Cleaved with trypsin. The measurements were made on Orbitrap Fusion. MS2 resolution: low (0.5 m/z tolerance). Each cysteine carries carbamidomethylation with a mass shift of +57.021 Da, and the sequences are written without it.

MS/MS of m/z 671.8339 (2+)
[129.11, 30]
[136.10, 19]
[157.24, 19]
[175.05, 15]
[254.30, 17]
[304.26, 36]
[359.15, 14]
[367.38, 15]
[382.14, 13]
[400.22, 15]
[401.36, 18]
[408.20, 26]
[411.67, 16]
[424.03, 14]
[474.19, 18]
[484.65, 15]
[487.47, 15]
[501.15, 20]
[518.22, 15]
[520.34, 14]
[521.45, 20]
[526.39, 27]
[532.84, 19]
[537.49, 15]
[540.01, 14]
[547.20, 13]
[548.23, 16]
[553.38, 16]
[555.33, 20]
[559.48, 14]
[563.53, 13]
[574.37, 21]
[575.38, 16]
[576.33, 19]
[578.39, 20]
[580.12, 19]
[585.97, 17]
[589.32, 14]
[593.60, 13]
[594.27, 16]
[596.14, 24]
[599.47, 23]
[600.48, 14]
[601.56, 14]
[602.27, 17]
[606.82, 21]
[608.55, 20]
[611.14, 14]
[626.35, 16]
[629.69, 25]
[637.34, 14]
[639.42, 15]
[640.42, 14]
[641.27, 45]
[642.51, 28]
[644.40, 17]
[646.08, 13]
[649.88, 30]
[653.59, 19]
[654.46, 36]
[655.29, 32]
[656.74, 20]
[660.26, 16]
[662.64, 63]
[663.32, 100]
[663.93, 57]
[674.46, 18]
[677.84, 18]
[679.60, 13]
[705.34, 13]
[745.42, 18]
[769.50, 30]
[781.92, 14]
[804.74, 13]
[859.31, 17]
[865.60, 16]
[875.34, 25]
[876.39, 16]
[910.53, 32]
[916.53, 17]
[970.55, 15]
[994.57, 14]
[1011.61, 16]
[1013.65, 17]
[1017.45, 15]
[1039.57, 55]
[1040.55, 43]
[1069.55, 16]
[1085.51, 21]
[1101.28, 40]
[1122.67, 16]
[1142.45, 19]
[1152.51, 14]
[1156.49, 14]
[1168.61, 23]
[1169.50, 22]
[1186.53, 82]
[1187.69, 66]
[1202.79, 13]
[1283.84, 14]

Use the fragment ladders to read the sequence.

At charge 2+, a precursor m/z of 671.8339 gives a neutral mass of 1341.653 Da.

y series, C-terminal residue first, counted from water plus a proton (19.018):
y1 175.05: +156.03 = R
y2 304.26: +129.21 = E
y? 875.34: +571.08 = an unread stretch
y? 1186.53: +311.19 = an unread stretch
Going from the last y ion to the whole peptide (MH+): 156.13 = R

b-ion series, N-terminus onward, starting at 1.007 (a proton):
b2 254.30: +253.29 = possibly P + R (order not shown)
b3 367.38: +113.08 = L/I
b? 910.53: +543.15 = an unread stretch
b? 1039.57: +129.04 = E
b? 1168.61: +129.04 = E
The whole peptide (MH+ - H2O) lies 156.04 above the last b ion, matching R

From b 254.30, y 1186.53 and the neutral mass: 97.16 = P
From b 367.38, y 875.34 and the neutral mass: 100.95 = T
From b 910.53, y 875.34 and the neutral mass: 442.20 = an unread stretch

Result: RPLT[442.20 Da]EER, incomplete where a mass is shown. L stands for leucine or isoleucine, which have the same mass.

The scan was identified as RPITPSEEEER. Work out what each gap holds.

Gap 442.20 -> PSEE (442.170)
Calculated mass 1341.652 Da; observed 1341.653 Da.

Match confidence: 0.99
Peak annotations:
129.11 a1
175.05 y1
254.30 b2
304.26 y2
367.38 b3
662.64 precursor-H2O++
875.34 y7
876.39 y7 M+1
910.53 b8
1039.57 b9
1040.55 b9 M+1
1168.61 b10
1186.53 y10
1187.69 y10 M+1